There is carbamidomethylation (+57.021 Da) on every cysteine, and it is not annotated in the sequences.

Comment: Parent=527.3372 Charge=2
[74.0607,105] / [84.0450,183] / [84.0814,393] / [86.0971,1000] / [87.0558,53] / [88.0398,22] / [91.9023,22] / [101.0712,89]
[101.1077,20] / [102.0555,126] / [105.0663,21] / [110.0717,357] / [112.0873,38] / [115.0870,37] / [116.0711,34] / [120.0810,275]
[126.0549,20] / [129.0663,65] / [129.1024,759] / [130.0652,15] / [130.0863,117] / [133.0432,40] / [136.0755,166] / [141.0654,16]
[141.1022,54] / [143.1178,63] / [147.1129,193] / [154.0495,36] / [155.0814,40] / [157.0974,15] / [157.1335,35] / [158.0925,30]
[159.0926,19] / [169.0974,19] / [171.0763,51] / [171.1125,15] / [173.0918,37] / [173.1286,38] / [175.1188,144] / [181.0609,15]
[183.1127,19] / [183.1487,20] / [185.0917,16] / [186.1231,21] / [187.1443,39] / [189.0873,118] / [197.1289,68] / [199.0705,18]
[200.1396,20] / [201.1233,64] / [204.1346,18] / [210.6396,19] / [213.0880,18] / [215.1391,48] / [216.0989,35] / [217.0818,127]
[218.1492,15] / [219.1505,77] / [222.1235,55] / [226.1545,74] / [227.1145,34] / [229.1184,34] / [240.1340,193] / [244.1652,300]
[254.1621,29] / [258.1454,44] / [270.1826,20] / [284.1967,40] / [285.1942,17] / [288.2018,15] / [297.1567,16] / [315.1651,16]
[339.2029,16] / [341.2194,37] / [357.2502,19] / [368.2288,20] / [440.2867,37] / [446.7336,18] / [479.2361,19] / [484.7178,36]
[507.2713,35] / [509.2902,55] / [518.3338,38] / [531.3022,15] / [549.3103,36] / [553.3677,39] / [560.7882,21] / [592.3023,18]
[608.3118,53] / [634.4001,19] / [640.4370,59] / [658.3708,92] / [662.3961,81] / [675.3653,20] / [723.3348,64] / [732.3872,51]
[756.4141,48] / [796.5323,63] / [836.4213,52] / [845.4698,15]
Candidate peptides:
1. EKGVLVALPK (very high)
Theoretical neutral mass: 1052.6594 Da
Error: +0.4 ppm
Intensity explained: 49%
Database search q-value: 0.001
From protein: E3 ubiquitin-protein ligase RNF10 (RNF10, Q8N5U6)
Peak assignments:
* 84.0450 = immonium E-H2O
* 84.0814 = immonium K-NH3
* 86.0971 = immonium L/I
* 101.1077 = immonium K
* 102.0555 = a1
* 129.1024 = y1-H2O
* 130.0863 = y1-NH3
* 147.1129 = y1
* 226.1545 = y2-H2O
* 240.1340 = b2-H2O
* 244.1652 = y2
* 258.1454 = b2
* 270.1826 = int(GVL)
* 284.1967 = int(LVA)
* 285.1942 = int(KGV)
* 297.1567 = b3-H2O
* 315.1651 = b3
* 357.2502 = y3
* 518.3338 = parent-H2O^2
* 640.4370 = y6
* 796.5323 = y8

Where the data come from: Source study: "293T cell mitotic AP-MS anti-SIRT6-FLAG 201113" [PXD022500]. The specimen is from Homo sapiens. The sample: strain: HEK293T; material: cells; treatment: paclitaxel (mitotic arrest); time: mitosis; medium: DMEM with 10% fetal bovine serum; extract: anti-FLAG immunoprecipitation, in-gel digest. Digest: trypsin. Measured on Q Exactive HF (HCD).